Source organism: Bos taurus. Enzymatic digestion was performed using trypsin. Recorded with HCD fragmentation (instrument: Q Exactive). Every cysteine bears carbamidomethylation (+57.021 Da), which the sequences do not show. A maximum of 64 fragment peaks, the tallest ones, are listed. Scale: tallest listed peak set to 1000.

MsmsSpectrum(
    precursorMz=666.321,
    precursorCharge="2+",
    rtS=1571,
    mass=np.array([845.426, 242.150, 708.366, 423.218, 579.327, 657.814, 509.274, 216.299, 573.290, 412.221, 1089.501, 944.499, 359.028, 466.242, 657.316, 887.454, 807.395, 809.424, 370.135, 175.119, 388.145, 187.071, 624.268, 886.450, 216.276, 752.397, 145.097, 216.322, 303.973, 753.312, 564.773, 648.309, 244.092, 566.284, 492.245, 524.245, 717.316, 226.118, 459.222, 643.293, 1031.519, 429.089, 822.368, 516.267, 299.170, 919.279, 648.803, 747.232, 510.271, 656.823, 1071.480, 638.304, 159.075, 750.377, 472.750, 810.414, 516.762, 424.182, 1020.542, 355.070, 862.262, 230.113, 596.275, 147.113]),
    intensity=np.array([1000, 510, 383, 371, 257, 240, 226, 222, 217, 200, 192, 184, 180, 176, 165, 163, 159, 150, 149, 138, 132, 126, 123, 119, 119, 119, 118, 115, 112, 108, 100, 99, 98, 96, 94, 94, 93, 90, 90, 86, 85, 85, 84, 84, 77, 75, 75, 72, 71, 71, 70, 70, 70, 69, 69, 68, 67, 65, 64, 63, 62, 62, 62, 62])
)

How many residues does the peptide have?
Residues: 11.

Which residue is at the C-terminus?
Arginine, R.

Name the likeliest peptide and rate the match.
GENSVHEIQYR (confidence 99%)

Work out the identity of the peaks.
  159.08 a2
  175.12 y1
  187.07 b2
  242.15 int IQ
  244.09 int EN
  370.14 b4-H2O
  388.15 b4
  423.22 y6++
  466.24 y3
  472.75 y7++
  516.27 y8++
  564.77 y9-NH3++
  573.29 y9++
  579.33 y4
  596.28 a6
  624.27 b6
  657.32 precursor-H2O++
  657.81 precursor-NH3++
  708.37 y5
  753.31 b7
  845.43 y6
  944.50 y7
  1031.52 y8

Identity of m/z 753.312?
Peak at m/z 753.312, assigned b7: the first 7 residues (GENSVHE), charge 1+.

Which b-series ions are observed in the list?
b2, b4, b6 and b7.